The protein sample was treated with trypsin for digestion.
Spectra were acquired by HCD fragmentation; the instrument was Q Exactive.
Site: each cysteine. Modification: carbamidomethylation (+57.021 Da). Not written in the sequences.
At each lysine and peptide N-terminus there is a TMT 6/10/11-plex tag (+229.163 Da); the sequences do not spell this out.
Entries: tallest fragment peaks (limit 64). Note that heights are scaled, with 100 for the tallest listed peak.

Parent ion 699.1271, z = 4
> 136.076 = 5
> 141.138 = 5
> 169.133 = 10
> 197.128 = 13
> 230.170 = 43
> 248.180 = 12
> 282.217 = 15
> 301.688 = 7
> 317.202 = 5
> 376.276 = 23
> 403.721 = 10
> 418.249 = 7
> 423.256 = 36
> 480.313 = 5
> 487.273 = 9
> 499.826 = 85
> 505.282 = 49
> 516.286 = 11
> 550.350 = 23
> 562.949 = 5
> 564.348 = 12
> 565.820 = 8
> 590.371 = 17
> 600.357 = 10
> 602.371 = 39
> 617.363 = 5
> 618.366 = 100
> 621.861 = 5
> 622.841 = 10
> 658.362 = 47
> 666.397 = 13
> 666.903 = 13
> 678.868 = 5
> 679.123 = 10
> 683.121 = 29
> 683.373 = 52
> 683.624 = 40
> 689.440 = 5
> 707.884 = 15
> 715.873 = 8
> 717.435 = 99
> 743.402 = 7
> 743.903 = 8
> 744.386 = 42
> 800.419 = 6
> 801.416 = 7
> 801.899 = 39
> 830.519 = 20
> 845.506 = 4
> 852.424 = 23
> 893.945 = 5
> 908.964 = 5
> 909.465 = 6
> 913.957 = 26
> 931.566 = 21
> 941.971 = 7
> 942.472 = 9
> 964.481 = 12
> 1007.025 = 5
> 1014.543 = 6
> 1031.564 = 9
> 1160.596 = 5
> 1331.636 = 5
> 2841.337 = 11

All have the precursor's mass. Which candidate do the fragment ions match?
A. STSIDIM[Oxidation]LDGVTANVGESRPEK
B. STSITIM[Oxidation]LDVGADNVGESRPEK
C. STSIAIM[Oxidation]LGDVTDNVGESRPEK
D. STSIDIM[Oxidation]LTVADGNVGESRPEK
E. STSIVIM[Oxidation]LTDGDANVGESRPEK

E, i.e. STSIVIM[Oxidation]LTDGDANVGESRPEK.

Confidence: probable, 90%
Marked peaks:
ion	m/z
y_1	376.276
y_3	602.371
y_3++	301.688
y_5	845.506
y_5++	423.256
y_7	1031.564
y_7++	516.286
y_8++	565.820
y_9++	622.841
y_10++	658.362
y_11++	715.873
y_12++	744.386
y_13++	801.899
y_14++	852.424
y_15++	908.964
b_1	317.202
b_2	418.249
b_3	505.282
b_4	618.366
b_5	717.435
b_6	830.519
y_7-NH3	1014.543
b_3-H2O	487.273
b_4-H2O	600.357
a_4	590.371
a_5	689.440
precursor-CH4SO++++	683.121
tag ion	230.170
precursor-CH4SO++++ 13C	683.373
precursor-CH4SO++++ 13C2	683.624
y_15++ 13C	909.465